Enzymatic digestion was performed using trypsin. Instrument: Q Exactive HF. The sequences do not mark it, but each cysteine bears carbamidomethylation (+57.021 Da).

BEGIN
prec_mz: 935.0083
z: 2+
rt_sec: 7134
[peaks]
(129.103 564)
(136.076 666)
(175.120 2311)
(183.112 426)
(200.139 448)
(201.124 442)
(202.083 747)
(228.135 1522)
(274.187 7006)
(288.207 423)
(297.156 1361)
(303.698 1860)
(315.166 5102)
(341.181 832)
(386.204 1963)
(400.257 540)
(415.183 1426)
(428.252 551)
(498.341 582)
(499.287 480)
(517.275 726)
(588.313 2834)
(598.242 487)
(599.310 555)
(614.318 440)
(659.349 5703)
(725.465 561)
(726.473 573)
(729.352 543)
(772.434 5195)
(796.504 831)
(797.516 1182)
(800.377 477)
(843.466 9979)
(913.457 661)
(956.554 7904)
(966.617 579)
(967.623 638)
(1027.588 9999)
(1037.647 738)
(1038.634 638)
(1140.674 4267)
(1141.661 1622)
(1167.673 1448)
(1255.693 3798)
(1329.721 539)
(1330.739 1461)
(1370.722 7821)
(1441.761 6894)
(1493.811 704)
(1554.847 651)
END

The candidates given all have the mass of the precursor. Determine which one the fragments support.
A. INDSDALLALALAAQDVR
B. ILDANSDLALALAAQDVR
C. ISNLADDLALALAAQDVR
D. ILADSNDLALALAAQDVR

The answer is C.

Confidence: firm, 99%
Marked peaks: 175.120 -> y1, 183.112 -> b2-H2O, 200.139 -> internal-NL-CO, 201.124 -> b2, 202.083 -> internal-SN, 228.135 -> internal-NL, 274.187 -> y2, 297.156 -> b3-H2O, 315.166 -> b3, 386.204 -> internal-SNLA, 400.257 -> a4, 415.183 -> internal-LADD, 428.252 -> b4, 499.287 -> b5, 517.275 -> y4, 588.313 -> y5, 614.318 -> b6, 659.349 -> y6, 729.352 -> b7, 772.434 -> y7, 843.466 -> y8, 913.457 -> b9, 956.554 -> y9, 1027.588 -> y10, 1140.674 -> y11, 1255.693 -> y12, 1370.722 -> y13, 1441.761 -> y14, 1554.847 -> y15